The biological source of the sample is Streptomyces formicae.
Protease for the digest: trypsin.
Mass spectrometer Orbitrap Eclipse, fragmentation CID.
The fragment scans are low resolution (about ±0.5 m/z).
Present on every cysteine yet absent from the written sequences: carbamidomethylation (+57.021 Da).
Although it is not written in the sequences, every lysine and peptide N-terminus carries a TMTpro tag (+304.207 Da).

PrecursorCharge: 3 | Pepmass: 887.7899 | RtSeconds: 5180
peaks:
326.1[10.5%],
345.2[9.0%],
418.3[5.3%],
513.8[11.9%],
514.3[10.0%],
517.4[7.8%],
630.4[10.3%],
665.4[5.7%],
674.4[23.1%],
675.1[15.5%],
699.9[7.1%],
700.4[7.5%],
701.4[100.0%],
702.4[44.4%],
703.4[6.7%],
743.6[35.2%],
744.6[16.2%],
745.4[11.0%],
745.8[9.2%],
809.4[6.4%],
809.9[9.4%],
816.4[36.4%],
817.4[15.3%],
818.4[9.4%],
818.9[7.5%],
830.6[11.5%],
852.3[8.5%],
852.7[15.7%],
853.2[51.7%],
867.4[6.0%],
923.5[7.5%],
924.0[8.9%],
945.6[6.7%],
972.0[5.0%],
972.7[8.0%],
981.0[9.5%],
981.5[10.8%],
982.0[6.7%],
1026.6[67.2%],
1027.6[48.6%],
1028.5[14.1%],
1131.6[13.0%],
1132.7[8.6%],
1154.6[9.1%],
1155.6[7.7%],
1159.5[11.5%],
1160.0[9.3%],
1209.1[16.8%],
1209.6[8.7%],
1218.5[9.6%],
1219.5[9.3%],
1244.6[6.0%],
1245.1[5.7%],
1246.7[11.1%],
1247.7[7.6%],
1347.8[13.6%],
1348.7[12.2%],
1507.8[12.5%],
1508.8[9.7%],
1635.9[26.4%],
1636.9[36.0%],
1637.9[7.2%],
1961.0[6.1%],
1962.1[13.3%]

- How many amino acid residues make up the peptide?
  Its length is 21 residues.

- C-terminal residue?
  Arginine, R.

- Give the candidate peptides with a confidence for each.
  IVLISDGEDTCQPLDPCVVAR (very strong, 99%)

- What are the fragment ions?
  345.2 = y3, 418.3 = b1, 513.8 = y9^2, 517.4 = b2, 630.4 = b3, 665.4 = b10-H2O^2, 674.4 = b10^2, 701.4 = y6, 702.4 = y6 13C, 743.6 = b4, 744.6 = b4 13C, 809.4 = b12-H2O^2, 816.4 = y7, 817.4 = y7 13C, 818.9 = b12^2, 830.6 = b5 or y14^2, 867.4 = b13^2, 923.5 = b14^2, 945.6 = b6, 972.0 = b15-H2O^2, 981.0 = b15^2, 1026.6 = y9, 1027.6 = y9 13C, 1131.6 = b8, 1132.7 = b8 13C, 1154.6 = y10, 1155.6 = y10 13C, 1159.5 = b18^2, 1246.7 = b9, 1247.7 = b9 13C, 1347.8 = b10, 1348.7 = b10 13C, 1507.8 = b11, 1508.8 = b11 13C, 1635.9 = b12, 1961.0 = b15

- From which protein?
  Putative secreted protein (KY5_6592c, A0A291QIJ2), residues 160 to 180.

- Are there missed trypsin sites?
  None present.